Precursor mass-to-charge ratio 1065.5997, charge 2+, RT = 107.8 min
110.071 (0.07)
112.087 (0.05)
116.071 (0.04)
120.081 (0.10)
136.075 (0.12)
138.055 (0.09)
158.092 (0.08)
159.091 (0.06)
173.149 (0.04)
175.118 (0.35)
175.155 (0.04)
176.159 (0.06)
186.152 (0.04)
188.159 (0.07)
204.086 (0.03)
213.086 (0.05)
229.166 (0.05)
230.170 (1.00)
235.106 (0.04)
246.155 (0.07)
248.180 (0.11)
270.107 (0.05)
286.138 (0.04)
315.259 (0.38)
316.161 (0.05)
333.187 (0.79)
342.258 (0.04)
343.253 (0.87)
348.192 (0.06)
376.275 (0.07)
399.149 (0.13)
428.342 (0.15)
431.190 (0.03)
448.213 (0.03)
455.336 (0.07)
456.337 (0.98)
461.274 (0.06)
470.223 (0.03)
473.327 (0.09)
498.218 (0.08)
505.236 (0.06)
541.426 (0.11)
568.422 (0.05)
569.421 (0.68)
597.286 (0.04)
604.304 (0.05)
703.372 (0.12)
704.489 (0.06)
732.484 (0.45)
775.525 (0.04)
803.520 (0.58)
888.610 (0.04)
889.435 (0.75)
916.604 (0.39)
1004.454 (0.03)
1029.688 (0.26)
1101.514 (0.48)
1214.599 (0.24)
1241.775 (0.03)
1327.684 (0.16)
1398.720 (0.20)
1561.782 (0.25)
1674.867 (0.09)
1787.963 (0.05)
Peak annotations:
y(1)	175.12
y(2)	246.16
y(3)	333.19
y(4)	448.21
y(5)	505.24
y(6)	604.30
y(7)	703.37
y(9)	889.44
y(10)	1004.45
y(11)	1101.51
y(12)	1214.60
y(13)	1327.68
y(14)	1398.72
y(15)	1561.78
y(16)	1674.87
y(17)	1787.96
b(1)	343.25
b(2)	456.34
b(3)	569.42
b(4)	732.48
b(5)	803.52
b(6)	916.60
b(7)	1029.69
b(9)	1241.78
y(1)-NH3	158.09
y(3)-NH3	316.16
y(4)-NH3	431.19
a(1)	315.26
a(2)	428.34
a(3)	541.43
a(4)	704.49
a(5)	775.53
a(6)	888.61
internal PD	213.09
internal YA	235.11
internal PDG	270.11
internal GEV	286.14
internal IYA	348.19
internal PDGE	399.15
internal LIYA	461.27
internal PDGEV	498.22
internal PDGEVV	597.29
immonium R-NH3	112.09
immonium Y	136.08
whole tag	230.17
Best candidate: (+229.16)-LLIYAILPDGEVVGDSAR
Reliability: 0.99
Modifications: a TMT 6/10/11-plex tag on the N-terminus
Mass error: -4.1 ppm
Matched intensity: 90%
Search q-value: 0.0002
Protein: Alpha-2-macroglobulin (A2M, Q7SIH1)
Residues: 540-557
Organism: Bos taurus

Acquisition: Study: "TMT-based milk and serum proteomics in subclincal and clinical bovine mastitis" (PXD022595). The sample originates from Bos taurus. Sample details: material: serum. The peptides result from digestion with trypsin. Mass spectrometer: Q Exactive.